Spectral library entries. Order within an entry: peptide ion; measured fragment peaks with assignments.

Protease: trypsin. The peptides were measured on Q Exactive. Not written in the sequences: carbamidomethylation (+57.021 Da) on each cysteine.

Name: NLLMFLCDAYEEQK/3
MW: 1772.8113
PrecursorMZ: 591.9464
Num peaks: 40
101.071 11 imm Q
104.054 14 imm M
110.072 15
116.071 16
120.081 62 imm F
129.103 39 y1-H2O
130.087 13 y1-NH3
133.043 53 imm C(cam)
136.076 100 imm Y
147.113 23 y1
155.119 20
159.092 24
169.134 22
183.113 17
200.140 80 a2
207.113 15
217.137 14 int LM-CO
228.135 46 b2
239.095 18
241.082 12
245.133 24 int LM
251.122 15
257.162 21 y2-H2O
258.144 27 y2-NH3
275.172 24 y2
276.065 20 int CD
285.010 24
293.114 17 int YE
299.062 18
341.219 82 b3
347.102 16 int CDA
355.071 38
386.205 34 y3-H2O
404.214 12 y3
472.259 14 b4
515.247 18 y4-H2O
533.257 19 y4
696.318 25 y5
767.356 13 y6
882.389 24 y7
Conf.: 0.99

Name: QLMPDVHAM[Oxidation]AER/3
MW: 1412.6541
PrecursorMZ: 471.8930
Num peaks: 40
101.070 18 a1
104.053 51 imm M
110.072 100 imm H
120.081 45
129.066 11
129.103 13
130.087 11
136.076 9
147.113 12
166.061 11
175.119 28 y1
185.093 9 int PD-CO
196.145 34
197.129 28
199.181 34
213.087 45 int PD
214.155 22 a2
223.108 18
224.139 26 b2-H2O
237.135 20 int VH
242.150 13 b2
243.109 9
312.154 9 int PDV
355.179 9 b3-H2O
375.199 13 y3
383.239 9
458.235 18 y4-CH4SO
529.273 69 y5-CH4SO
567.262 15 b5-H2O
577.278 9
593.272 18 y5
666.332 70 b6-H2O
697.358 9
730.325 48 y6
798.412 18
829.395 14 y7
880.423 13 y8-CH4SO
944.421 12 y8
977.471 35
1041.477 20 y9
Conf.: 0.99

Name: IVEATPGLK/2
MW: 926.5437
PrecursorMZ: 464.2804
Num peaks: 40
120.081 55
129.102 12 y1-H2O
130.087 8 y1-NH3
131.118 10
147.113 14 y1
155.082 17 int PG
159.092 5
175.087 3
175.119 5
176.107 16
185.165 81 a2
201.124 5 int VE-CO
213.160 16 b2
221.129 8
225.123 4
229.119 6 int VE
235.108 17
238.118 3 int TPG-H2O
240.170 7
242.150 14
256.129 4 int TPG
260.197 9 y2
268.166 15 int PGL
284.124 3
317.219 10 y3
333.191 3
390.197 5
396.260 6 y4-H2O
414.272 100 y4
438.197 5
477.234 8
515.317 8 y5
574.283 19
586.355 8 y6
592.272 4
600.309 11
687.366 9
697.388 11 y7-H2O
715.397 47 y7
814.461 10 y8
Conf.: 0.99

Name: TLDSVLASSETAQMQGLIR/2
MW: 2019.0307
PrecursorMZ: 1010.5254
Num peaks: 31
128.305 10
136.076 15
146.981 9
175.120 17 y1
187.144 77 a2
189.938 9
215.139 53 b2
227.025 9
240.135 18
278.983 9
284.125 25
330.165 42 b3
399.189 27 b4-H2O
458.311 17 y4
498.256 12 b5-H2O
545.948 11
717.398 11 y6
768.462 12
1017.535 24 y9
1095.841 15
1146.572 19 y10
1166.415 14
1233.609 50 y11
1304.610 15
1320.658 100 y12
1321.635 58
1391.667 66
1504.776 82 y14
1505.752 63
1506.781 18
2039.826 18
Conf.: 0.99

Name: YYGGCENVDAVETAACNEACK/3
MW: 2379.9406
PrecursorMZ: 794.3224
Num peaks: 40
102.056 23 imm E
129.103 13 y1-H2O
130.086 14 y1-NH3
133.043 26 imm C(cam)
136.076 100 imm Y
145.098 13 int TA-CO
147.113 20 y1
173.092 13 int TA
213.088 19
229.118 12 int VE
232.075 13 int AC
244.094 10 int EN
275.081 23 int CN
286.140 22 int VDA
299.139 57 a2
307.144 53 y2
315.130 10 int NEA
327.133 12 b2
378.180 43 y3
404.122 24 int CEN
475.160 14 int ACNE
507.224 18 y4
601.205 16 b5
617.233 13
621.265 29 y5
781.296 59 y6
844.290 20 b7
852.331 83 y7
923.371 46 y8
930.444 54
932.436 11
943.354 21 b8
1024.417 38 y9
1058.394 32 b9
1059.382 11
1129.434 19 b10
1130.413 12
1135.435 18
1153.465 20 y10
1188.582 22
Conf.: 0.99